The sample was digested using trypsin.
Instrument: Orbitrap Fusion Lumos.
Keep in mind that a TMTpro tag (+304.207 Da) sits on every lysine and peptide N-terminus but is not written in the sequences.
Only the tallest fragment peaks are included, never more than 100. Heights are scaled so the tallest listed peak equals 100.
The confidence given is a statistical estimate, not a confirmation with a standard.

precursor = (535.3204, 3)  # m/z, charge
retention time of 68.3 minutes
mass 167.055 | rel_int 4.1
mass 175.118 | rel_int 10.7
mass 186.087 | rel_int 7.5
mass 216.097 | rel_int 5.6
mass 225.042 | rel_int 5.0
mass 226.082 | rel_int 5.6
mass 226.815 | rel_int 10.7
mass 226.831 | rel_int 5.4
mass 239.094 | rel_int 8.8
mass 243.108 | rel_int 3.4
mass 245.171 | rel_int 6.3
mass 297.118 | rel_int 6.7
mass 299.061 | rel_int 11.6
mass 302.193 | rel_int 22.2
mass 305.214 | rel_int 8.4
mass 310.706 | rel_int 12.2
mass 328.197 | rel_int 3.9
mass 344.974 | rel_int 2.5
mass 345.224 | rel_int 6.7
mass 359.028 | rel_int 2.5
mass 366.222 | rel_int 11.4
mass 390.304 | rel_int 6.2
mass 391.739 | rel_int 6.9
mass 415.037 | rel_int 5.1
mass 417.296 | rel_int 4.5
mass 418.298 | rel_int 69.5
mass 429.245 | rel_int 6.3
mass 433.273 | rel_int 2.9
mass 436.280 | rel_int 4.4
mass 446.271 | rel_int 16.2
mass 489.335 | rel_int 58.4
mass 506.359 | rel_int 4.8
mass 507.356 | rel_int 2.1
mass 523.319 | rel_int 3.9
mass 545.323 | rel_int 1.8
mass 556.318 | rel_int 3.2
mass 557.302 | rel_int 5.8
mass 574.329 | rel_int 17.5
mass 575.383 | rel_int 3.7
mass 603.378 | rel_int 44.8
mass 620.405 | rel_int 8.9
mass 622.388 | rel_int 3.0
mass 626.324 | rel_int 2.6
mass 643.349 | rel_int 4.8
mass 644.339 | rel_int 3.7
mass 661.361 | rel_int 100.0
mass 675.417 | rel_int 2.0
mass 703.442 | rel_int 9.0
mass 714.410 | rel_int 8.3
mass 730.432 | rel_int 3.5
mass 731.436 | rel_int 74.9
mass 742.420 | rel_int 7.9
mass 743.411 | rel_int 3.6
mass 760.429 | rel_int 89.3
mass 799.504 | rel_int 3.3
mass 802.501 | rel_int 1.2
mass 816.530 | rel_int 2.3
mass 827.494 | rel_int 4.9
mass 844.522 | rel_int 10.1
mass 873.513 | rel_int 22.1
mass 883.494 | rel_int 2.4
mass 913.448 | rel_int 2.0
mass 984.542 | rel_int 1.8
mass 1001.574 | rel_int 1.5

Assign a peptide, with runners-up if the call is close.
LANQLVSQTGLR (0.99)

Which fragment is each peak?
mz,ion
175.118,y1
345.224,y3
446.271,y4
574.329,y5
661.361,y6
760.429,y7
873.513,y8
1001.574,y9
418.298,b1
489.335,b2
603.378,b3
731.436,b4
844.522,b5
328.197,y3-NH3
429.245,y4-NH3
556.318,y5-H2O
557.302,y5-NH3
643.349,y6-H2O
644.339,y6-NH3
742.420,y7-H2O
984.542,y9-NH3
714.410,b4-NH3
827.494,b5-NH3
390.304,a1
575.383,a3
703.442,a4
816.530,a5
186.087,internal AN
216.097,internal SQ
243.108,internal NQ
305.214,tag ion

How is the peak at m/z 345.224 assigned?
The ion observed at m/z 345.224 is y3. It represents the last 3 residues (GLR), charge 1+.